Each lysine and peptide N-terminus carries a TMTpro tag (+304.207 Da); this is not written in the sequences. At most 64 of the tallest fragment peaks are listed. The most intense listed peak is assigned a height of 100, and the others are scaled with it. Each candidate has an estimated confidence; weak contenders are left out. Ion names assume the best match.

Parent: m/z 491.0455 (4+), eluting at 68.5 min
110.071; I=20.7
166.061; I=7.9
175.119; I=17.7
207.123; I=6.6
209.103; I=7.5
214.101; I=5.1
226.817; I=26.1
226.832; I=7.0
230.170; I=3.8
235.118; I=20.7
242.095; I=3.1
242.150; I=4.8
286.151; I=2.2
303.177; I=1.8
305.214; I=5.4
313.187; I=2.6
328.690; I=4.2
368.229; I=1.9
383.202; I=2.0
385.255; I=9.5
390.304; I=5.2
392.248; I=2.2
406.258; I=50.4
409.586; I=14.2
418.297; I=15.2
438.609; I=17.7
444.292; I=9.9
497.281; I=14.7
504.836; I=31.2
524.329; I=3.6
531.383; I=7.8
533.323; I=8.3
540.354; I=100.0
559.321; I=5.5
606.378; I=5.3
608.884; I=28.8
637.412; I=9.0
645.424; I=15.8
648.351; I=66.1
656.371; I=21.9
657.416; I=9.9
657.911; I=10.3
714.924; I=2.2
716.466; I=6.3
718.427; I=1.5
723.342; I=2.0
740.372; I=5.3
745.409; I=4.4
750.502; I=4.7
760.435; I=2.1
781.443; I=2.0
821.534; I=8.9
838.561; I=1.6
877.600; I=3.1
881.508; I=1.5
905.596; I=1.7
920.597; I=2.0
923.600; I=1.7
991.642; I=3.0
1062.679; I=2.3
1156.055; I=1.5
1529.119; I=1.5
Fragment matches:
m/z 540.35: y10++
m/z 648.35: b3+
m/z 406.26: y11+++
m/z 504.84: y9++
m/z 608.88: y11++
m/z 110.07: immonium H
m/z 235.12: PH internal
m/z 438.61: y12+++
m/z 175.12: y1+
m/z 418.30: b1+
m/z 657.42: y12++
m/z 385.26: y3+
m/z 637.41: y5-NH3+
m/z 821.53: y7-NH3+
m/z 533.32: b2+
m/z 209.10: HA internal
m/z 207.12: PH-CO internal
m/z 305.21: intact tag
m/z 390.30: a1+
m/z 242.15: AAV internal
m/z 750.50: y6-NH3+
m/z 745.41: b4+
m/z 524.33: y4-NH3+
m/z 991.64: y9-NH3+
m/z 313.19: AAVA internal
m/z 1062.68: y10-NH3+
m/z 714.92: y13++
m/z 920.60: y8-NH3+
m/z 368.23: y3-NH3+
m/z 838.56: y7+
Proposed peptides:
#1 IDDPHAAVAILRPLR	high, 99%
Chemical formula: C82[13C]7H150N24[15N]2O23
Theoretical neutral mass: 1960.1543 Da
Precursor error: -0.7 ppm
Matched intensity: 70%
Backbone bonds with an ion: 9 of 14
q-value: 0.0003

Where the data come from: Proteins were cut into peptides with trypsin. The instrument used was Orbitrap Fusion Lumos.